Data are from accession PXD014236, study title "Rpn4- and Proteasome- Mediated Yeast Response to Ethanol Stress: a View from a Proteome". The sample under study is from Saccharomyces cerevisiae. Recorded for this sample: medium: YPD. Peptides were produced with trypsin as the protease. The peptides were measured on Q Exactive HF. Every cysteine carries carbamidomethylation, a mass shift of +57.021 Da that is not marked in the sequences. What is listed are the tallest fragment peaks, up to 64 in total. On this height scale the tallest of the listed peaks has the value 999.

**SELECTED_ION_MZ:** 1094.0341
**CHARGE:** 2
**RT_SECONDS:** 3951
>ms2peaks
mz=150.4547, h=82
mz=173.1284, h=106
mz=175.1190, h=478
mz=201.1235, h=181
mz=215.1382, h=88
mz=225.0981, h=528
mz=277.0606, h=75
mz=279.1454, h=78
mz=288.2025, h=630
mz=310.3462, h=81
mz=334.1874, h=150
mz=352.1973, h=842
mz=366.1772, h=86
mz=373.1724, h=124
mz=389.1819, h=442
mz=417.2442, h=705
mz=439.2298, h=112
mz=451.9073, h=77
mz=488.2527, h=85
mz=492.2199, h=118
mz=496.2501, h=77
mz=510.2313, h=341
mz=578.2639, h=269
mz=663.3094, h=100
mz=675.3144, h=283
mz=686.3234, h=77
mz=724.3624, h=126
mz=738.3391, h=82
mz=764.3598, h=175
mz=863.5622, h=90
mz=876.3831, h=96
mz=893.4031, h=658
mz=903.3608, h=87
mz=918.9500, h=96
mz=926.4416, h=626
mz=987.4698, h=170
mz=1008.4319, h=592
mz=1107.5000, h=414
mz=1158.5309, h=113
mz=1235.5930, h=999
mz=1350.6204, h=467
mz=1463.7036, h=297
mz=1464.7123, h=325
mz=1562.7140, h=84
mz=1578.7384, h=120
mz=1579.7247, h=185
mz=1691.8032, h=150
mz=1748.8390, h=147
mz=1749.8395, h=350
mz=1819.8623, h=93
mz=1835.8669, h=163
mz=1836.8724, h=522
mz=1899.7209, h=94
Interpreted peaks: 175.1190 is y1; 215.1382 is b2; 225.0981 is internal HS; 288.2025 is y2; 334.1874 is b3-18; 352.1973 is b3; 373.1724 is internal SGLD; 417.2442 is y3; 439.2298 is b4; 496.2501 is b5; 663.3094 is y5; 724.3624 is b7; 764.3598 is y6; 876.3831 is y7-17; 893.4031 is y7; 1008.4319 is y8; 1107.5000 is y9; 1235.5930 is y10; 1350.6204 is y11; 1463.7036 is y12; 1464.7123 is y12 iso1; 1578.7384 is y13; 1691.8032 is y14; 1748.8390 is y15; 1835.8669 is y16
Possible identities:
1. TIHSGLDIDKVDETMDEIR, 99%
Calculated monoisotopic mass: 2186.0525 Da
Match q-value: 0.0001
Taxon: Saccharomyces cerevisiae
Precursor neutral mass: 2186.054 Da
Residues the ladder does not order: T1-I2, M15-D16